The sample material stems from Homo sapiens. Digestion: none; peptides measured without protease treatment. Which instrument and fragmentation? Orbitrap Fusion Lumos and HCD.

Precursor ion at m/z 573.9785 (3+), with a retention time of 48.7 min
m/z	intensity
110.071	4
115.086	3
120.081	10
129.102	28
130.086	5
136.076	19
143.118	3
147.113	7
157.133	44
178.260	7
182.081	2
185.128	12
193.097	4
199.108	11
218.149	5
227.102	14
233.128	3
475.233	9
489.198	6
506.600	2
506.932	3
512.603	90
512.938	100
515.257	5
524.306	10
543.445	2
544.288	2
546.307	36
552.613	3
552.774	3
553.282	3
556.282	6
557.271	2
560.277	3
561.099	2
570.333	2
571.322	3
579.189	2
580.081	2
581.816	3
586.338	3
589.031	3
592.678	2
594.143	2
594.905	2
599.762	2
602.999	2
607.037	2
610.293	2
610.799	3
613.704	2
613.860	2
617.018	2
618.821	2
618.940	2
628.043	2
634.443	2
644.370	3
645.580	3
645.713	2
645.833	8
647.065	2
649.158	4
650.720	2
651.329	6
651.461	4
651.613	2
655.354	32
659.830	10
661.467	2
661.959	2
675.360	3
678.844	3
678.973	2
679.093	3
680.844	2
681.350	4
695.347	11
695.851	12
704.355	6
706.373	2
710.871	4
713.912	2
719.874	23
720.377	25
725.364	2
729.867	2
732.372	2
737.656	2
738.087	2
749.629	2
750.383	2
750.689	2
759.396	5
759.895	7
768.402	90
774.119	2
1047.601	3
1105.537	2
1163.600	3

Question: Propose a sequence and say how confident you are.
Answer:
1) ALPEFDGKRFQNVAK [high]

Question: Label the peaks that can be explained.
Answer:
- 512.94: y13^3+ 13C
- 512.60: y13^3+
- 768.40: y13^2+
- 157.13: a2
- 655.35: y11^2+
- 129.10: y1-18
- 720.38: y12^2+ 13C
- 719.87: y12^2+
- 185.13: b2
- 120.08: imm(F)
- 524.31: y9^2+
- 147.11: y1
- 759.90: y13-17^2+
- 489.20: internal PEFD
- 759.40: y13-18^2+
- 218.15: y2
- 130.09: y1-17
- 710.87: y12-18^2+
- 1047.60: y9
- 581.82: y10^2+